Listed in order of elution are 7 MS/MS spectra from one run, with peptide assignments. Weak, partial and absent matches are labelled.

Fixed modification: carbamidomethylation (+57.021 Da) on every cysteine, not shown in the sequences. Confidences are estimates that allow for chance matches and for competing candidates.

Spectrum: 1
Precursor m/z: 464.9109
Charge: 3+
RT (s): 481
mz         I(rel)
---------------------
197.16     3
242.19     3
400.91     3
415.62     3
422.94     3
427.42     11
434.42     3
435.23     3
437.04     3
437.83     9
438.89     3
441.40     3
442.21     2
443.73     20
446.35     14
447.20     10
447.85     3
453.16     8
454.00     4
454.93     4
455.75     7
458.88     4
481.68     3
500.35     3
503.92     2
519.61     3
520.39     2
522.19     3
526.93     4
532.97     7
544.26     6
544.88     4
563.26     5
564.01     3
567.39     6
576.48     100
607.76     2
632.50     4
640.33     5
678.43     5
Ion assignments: y4+ = 563.26, y5+ +D = 678.43, y9++ = 576.48, y10++ +K = 640.33, y10+++ = 427.42, b2+ +LK = 242.19
First choice: LKSEEKDQIM(+15.99)R - 0.85

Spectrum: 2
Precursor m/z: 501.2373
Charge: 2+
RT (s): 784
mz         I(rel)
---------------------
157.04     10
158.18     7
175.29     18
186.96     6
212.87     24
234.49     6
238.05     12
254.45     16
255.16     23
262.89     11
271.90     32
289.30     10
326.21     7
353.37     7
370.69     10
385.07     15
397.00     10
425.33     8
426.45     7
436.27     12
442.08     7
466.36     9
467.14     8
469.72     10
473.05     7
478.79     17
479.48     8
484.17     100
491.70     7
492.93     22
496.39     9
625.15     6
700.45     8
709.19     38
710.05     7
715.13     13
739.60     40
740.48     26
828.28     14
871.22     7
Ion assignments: y1+ +R = 175.29, y3+ +HI = 425.33, y4+ +A = 496.39, y6+ +NE = 739.60, y6++ = 370.69, y4-NH3+ = 479.48
First choice: MMNEAHIR - 0.80

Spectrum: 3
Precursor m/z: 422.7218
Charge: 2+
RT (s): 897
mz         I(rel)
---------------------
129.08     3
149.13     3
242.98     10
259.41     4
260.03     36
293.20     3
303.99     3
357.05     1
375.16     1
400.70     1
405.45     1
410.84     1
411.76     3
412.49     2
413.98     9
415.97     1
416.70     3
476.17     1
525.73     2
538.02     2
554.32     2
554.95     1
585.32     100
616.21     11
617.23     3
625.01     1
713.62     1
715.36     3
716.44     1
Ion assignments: y2+ +ER = 303.99, y3+ +A = 375.16, y5+ +PL = 585.32, y5++ = 293.20, b2+ +MQ = 260.03, b2-NH3+ = 242.98, precursor-H2O++ = 413.98
First choice: MQPLAER - 0.75

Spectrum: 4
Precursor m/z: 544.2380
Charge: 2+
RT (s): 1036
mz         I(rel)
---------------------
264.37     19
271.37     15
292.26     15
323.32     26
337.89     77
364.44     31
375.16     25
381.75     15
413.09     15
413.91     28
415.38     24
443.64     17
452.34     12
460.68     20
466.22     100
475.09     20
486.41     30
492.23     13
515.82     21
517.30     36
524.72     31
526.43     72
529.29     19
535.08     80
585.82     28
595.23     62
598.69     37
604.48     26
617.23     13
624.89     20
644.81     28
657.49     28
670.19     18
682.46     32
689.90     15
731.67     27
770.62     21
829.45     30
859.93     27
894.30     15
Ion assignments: y2+ +YR = 337.89, y3+ +Q = 466.22, y4+ +E = 595.23, y5+ +S = 682.46, y6+ +F = 829.45, y6++ = 415.38, b4-H2O+ = 475.09, precursor-H2O++ = 535.08
First choice: EEFSEQYR - 0.85

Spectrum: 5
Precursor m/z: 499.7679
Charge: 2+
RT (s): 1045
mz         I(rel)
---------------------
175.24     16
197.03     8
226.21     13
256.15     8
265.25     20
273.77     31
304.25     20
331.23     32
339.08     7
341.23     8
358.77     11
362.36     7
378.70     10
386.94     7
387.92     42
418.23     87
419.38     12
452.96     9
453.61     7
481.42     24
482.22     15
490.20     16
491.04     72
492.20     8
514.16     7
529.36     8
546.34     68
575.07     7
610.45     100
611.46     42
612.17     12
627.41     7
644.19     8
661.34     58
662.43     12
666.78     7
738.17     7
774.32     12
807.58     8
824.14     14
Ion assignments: y1+ +R = 175.24, y2+ +E = 304.25, y3+ +N = 418.23, y4+ +K = 546.34, y4++ = 273.77, y5+ +D = 661.34, y5++ = 331.23, y6+ +L = 774.32, y6++ = 387.92, y4-NH3+ = 529.36, b7-NH3+ = 807.58, a2+ = 197.03, precursor-H2O++ = 491.04, y3+ iso1 = 419.38, y5+ iso1 = 662.43
First choice: (-17.03)-QILDKNER - 0.95

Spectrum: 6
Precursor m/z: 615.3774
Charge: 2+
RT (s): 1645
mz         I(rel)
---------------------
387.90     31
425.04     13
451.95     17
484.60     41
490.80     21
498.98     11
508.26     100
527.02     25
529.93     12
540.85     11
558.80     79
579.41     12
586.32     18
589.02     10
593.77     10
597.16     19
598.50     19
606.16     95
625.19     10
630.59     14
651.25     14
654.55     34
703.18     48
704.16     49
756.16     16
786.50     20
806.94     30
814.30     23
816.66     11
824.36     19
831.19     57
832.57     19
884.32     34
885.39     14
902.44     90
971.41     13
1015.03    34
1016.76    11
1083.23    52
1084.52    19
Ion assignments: y3+ +KLK = 387.90, y6+ +SVE = 703.18, y7+ +Q = 831.19, y8+ +A = 902.44, y9++ +I = 508.26, y10++ +T = 558.80, b5+ = 527.02, b10+ = 1083.23, b6-NH3+ = 597.16, y7-NH3+ or a8+ = 814.30, precursor-H2O++ = 606.16
First choice: ITIAQSVEKLK - 0.95

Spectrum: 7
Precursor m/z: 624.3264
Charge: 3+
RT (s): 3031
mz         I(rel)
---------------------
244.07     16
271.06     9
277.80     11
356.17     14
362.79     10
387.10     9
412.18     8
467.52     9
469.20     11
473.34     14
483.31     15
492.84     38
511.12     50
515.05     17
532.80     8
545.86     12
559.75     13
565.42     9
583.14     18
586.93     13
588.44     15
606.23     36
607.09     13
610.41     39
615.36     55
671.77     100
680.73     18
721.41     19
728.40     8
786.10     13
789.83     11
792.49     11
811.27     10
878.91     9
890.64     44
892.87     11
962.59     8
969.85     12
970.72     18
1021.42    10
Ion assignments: -
First choice: none found

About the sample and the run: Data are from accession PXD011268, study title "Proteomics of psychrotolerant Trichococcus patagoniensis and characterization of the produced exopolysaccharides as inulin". Sample origin: Trichococcus patagoniensis. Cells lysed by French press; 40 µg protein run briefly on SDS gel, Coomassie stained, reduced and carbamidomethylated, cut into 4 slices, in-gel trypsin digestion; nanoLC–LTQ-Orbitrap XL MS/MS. The digesting enzyme was trypsin. Fragmentation used: CID. Fragment masses are of low resolution, good to about 0.5 m/z.